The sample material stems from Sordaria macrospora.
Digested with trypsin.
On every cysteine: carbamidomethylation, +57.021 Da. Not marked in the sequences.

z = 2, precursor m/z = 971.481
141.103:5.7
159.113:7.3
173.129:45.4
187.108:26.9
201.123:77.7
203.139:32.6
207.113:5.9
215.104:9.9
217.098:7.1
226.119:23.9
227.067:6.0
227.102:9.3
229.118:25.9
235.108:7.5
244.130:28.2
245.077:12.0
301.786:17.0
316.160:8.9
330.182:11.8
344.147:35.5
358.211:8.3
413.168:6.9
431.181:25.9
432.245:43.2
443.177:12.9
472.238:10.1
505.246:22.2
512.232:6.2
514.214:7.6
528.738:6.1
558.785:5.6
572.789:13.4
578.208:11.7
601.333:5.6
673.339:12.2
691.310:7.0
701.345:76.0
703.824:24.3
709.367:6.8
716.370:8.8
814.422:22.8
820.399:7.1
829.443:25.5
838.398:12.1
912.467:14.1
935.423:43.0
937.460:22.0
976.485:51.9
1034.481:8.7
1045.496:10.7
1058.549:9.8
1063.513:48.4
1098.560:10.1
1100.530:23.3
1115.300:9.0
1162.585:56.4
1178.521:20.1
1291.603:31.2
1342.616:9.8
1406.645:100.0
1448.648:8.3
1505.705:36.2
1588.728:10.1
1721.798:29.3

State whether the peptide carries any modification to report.
Yes; oxidation on M8.

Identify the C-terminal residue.
Alanine, written A.

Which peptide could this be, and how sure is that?
DLDKPFLM[Oxidation]SVEDVFSIA (confidence 99%)

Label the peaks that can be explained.
* 159.113 = int. SV-CO
* 187.108 = int. SV
* 201.123 = a2
* 203.139 = y2
* 207.113 = int. FS-CO
* 215.104 = int. DV
* 217.098 = int. FS-H2O
* 227.067 = int. ED-H2O
* 229.118 = b2
* 235.108 = int. FS
* 244.130 = int. DK
* 245.077 = int. ED
* 344.147 = b3
* 358.211 = int. PFL
* 472.238 = b4
* 505.246 = int. PFLM[Oxidation]
* 572.789 = b10-H2O²⁺
* 703.824 = b12²⁺
* 716.370 = b6
* 829.443 = b7
* 976.485 = b8
* 1045.496 = b9-H2O
* 1063.513 = b9
* 1162.585 = b10
* 1291.603 = b11
* 1406.645 = b12
* 1505.705 = b13
* 1721.798 = b15-H2O

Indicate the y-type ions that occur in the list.
y2.

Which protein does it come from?
Elongation factor Tu (SMACR_02588, A0A8S8ZRP3), residues 296 to 312.

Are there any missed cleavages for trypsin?
No site was missed.

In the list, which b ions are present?
b2, b3, b4, b6, b7, b8, b9, b10, b11, b12 and b13.